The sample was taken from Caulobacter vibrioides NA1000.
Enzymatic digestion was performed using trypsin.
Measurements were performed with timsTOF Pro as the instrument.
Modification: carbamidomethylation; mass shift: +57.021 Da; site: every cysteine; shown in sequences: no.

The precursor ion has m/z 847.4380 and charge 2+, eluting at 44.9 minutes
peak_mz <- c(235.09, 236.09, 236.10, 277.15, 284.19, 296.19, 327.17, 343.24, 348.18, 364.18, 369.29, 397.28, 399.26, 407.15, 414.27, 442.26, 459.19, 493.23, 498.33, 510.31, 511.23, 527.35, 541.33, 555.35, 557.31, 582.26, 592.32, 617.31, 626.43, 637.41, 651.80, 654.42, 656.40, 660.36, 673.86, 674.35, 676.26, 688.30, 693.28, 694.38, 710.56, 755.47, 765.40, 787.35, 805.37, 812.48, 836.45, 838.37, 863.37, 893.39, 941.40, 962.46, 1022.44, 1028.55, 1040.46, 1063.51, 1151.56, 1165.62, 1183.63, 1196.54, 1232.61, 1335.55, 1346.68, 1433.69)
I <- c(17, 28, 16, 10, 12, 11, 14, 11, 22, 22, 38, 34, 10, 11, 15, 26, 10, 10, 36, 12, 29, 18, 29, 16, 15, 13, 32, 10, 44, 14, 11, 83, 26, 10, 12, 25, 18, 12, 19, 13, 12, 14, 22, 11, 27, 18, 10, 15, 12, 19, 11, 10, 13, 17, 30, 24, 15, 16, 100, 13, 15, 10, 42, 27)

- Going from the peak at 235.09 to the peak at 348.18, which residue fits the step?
  Gap 113.09: leucine or isoleucine (L/I), residue mass 113.08.

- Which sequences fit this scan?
  VALITGVTGQDGAYLSE (confidence 99%)

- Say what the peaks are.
  y2: 235.09
b3: 284.19
y3: 348.18
internal YLS: 364.18
a4: 369.29
b4: 397.28
internal ALIT: 399.26
internal DGAY: 407.15
y4-H2O: 493.23
b5: 498.33
y4: 511.23
a6: 527.35
b6: 555.35
a7: 626.43
b7: 654.42
b8: 755.47
b9: 812.48
y10-H2O: 1022.44
y10: 1040.46
b13-H2O: 1165.62
b13: 1183.63
y12: 1196.54
b14: 1346.68

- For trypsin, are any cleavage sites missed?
  The peptide contains none.

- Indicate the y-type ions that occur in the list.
  y2, y3, y4, y10 and y12.